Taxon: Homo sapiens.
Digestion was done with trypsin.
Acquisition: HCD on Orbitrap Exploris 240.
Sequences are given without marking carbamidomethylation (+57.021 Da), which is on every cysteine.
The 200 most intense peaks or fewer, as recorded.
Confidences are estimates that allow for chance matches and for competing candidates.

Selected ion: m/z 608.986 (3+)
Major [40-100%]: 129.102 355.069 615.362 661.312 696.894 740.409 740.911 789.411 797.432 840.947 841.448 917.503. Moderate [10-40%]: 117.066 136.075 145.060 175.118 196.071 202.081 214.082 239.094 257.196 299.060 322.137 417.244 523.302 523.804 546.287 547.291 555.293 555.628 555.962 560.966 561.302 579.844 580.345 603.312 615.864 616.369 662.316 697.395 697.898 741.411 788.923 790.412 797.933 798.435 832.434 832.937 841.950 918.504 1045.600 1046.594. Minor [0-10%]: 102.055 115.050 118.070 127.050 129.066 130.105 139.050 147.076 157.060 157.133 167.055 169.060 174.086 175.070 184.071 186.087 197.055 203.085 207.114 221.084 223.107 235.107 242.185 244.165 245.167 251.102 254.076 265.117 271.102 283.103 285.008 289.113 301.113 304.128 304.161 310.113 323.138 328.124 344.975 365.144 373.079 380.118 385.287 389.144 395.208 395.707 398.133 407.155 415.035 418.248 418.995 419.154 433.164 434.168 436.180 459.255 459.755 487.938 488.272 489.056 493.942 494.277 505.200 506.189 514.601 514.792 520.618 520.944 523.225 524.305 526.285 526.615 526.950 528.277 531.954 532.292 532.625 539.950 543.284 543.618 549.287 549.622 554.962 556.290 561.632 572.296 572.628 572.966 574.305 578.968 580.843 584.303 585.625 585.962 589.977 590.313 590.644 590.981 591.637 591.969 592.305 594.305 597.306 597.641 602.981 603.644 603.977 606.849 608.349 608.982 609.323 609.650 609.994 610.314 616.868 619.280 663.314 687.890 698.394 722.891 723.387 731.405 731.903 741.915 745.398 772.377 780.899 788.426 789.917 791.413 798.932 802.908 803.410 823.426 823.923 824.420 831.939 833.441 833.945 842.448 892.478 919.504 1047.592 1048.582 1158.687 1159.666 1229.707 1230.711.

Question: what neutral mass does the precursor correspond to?
1823.936 Da, found by subtracting 1.00728 from the m/z and multiplying the difference by 3.

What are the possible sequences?
1. GSSNSYAIKKKDELER [confident, 99%]

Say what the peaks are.
102.055: E immonium | 117.066: a2 | 118.070: a2 M+1 | 127.050: b2-H2O | 136.075: Y immonium | 145.060: b2 | 147.076: SS-CO internal | 157.060: SS-H2O internal | 174.086: SN-CO internal | 175.070: SS internal | 175.118: y1 | 184.071: SN-H2O internal | 202.081: SN internal | 203.085: SN internal M+1 | 207.114: YA-CO internal | 214.082: b3-H2O | 223.107: SY-CO internal | 235.107: YA internal | 242.185: IK internal | 251.102: SY internal | 257.196: KK internal | 271.102: SSN-H2O internal | 289.113: SSN internal | 304.128: SYA-H2O internal | 304.161: y2 | 322.137: SYA internal | 323.138: SYA internal M+1 | 328.124: b4-H2O | 365.144: NSY internal | 395.208: y6++ | 395.707: y6++ M+1 | 417.244: y3 | 418.248: y3 M+1 | 433.164: b5 | 436.180: NSYA internal | 459.255: y7++ | 459.755: y7++ M+1 | 514.792: y8-NH3++ | 523.302: y8++ | 523.804: y8++ M+1 | 524.305: y8++ M+2 | 528.277: y4-H2O | 531.954: y13+++ | 532.292: y13+++ M+1 | 532.625: y13+++ M+2 | 546.287: y4 | 547.291: y4 M+1 | 560.966: y14+++ | 561.302: y14+++ M+1 | 561.632: y14+++ M+2 | 574.305: b11-NH3++ | 579.844: y9++ | 580.345: y9++ M+1 | 580.843: y9++ M+2 | 589.977: y15+++ | 590.313: y15+++ M+1 | 590.644: y15+++ M+2 | 590.981: y15+++ M+3 | 602.981: prec-H2O+++ | 603.312: prec-NH3+++ | 603.644: prec-NH3+++ M+1 | 603.977: prec-NH3+++ M+2 | 606.849: y10-NH3++ | 608.982: prec+++ | 615.362: y10++ | 615.864: y10++ M+1 | 616.369: y10++ M+2 | 616.868: y10++ M+3 | 661.312: y5 | 662.316: y5 M+1 | 663.314: y5 M+2 | 687.890: y11-H2O++ | 696.894: y11++ | 697.395: y11++ M+1 | 697.898: y11++ M+2 | 698.394: y11++ M+3 | 731.405: y12-H2O++ | 731.903: y12-H2O++ M+1 | 740.409: y12++ | 740.911: y12++ M+1 | 741.411: y12++ M+2 | 741.915: y12++ M+3 | 772.377: y6-NH3 | 788.426: y13-H2O++ | 788.923: y13-NH3++ | 789.411: y6 | 790.412: y6 M+1 | 791.413: y6 M+2 | 797.432: y13++ | 797.933: y13++ M+1 | 798.435: y13++ M+2 | 798.932: y13++ M+3 | 831.939: y14-H2O++ | 832.434: y14-NH3++ | 832.937: y14-NH3++ M+1 | 833.441: y14-NH3++ M+2 | 833.945: y14-NH3++ M+3 | 840.947: y14++ | 841.448: y14++ M+1 | 841.950: y14++ M+2 | 842.448: y14++ M+3 | 917.503: y7 | 918.504: y7 M+1 | 919.504: y7 M+2 | 1045.600: y8 | 1046.594: y8 M+1 | 1047.592: y8 M+2 | 1158.687: y9 | 1229.707: y10 | 1230.711: y10 M+1